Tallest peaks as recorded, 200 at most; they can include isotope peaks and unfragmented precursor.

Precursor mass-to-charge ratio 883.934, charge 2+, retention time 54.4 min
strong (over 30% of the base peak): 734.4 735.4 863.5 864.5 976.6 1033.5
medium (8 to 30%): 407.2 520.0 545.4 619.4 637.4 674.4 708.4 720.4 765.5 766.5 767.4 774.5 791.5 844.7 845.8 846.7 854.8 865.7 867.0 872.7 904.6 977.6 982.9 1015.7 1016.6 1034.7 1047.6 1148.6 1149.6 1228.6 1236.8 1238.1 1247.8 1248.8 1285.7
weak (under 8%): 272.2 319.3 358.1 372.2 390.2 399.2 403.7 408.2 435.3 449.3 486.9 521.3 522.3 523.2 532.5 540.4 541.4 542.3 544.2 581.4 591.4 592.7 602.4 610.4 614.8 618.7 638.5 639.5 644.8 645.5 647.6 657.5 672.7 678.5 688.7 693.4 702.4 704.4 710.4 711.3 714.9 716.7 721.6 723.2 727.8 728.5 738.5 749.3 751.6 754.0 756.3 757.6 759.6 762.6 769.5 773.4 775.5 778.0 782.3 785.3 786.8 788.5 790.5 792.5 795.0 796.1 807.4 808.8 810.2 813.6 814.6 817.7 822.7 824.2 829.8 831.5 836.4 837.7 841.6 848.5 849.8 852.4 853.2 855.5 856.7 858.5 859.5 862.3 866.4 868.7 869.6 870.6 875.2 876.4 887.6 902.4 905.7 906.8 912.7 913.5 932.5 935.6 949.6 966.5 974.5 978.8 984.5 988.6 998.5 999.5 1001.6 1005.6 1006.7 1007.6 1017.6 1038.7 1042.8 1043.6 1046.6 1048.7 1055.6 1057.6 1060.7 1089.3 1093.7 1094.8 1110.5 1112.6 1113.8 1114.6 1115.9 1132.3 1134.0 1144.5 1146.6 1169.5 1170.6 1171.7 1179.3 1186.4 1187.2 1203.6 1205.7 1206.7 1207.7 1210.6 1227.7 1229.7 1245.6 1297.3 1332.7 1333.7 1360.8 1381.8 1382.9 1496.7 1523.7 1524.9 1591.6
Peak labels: y(3) +PYR at 435.3, y(4) +S at 522.3, y(5) +D at 637.4, y(6) +P at 734.4, y(7) +E at 863.5, y(8) +L at 976.6, y(9) +A at 1047.6, y(10) +T at 1148.6, y(11) +V at 1247.8, y(12) +L at 1360.8, b(3) +NEY at 407.2, b(5) +LV at 619.4, b(6) +T at 720.4, b(7) +A at 791.5, b(8) +L at 904.6, b(9) +E at 1033.5, b(11) +PD at 1245.6, b(12) +S at 1332.7, b(3)-17 at 390.2, b(5)-17 at 602.4, b(6)-18 at 702.4, b(7)-18 at 773.4, b(7)-17 at 774.5, b(9)-18 at 1015.7, b(9)-17 at 1016.6, b(10)-18 at 1112.6, b(11)-18 at 1227.7, b(11)-17 at 1228.6, a(5) at 591.4, b(3) 13C at 408.2, y(5) 13C at 638.5, y(6) 13C at 735.4, b(7)-17 13C at 775.5, b(7) 13C at 792.5, y(7) 13C at 864.5, b(8) 13C at 905.7, y(8) 13C at 977.6, b(9)-17 13C at 1017.6, b(9) 13C at 1034.7, y(9) 13C at 1048.7, b(10)-18 13C at 1113.8, y(11) 13C at 1248.8, b(12) 13C at 1333.7
Top hit: NEYLVTALEPDSPYR (very high, 99%)
Modified residues: none; Formula: C79H119N19O27; Bonds covered: 10 of 14; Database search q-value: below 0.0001; Source protein: Leucine-rich repeat transmembrane protein FLRT3 (FLRT3, A0A8C0NFZ5); Protein positions: 462-476; Precursor neutral mass: 1765.853 Da; Residues whose order the peaks leave open: N1-Y3, P13-R15

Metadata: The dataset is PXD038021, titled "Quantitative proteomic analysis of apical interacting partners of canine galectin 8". The biological material was derived from Canis lupus familiaris. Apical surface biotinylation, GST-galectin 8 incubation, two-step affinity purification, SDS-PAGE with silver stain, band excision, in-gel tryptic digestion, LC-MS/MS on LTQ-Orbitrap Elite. The sample: treatment: GST-galectin 8 pull-down; extract: apical biotinylation and two-step affinity purification. Digestion enzyme: trypsin. Which instrument and fragmentation? LTQ Orbitrap Elite and CID. The fragment scans are low resolution (about ±0.5 m/z).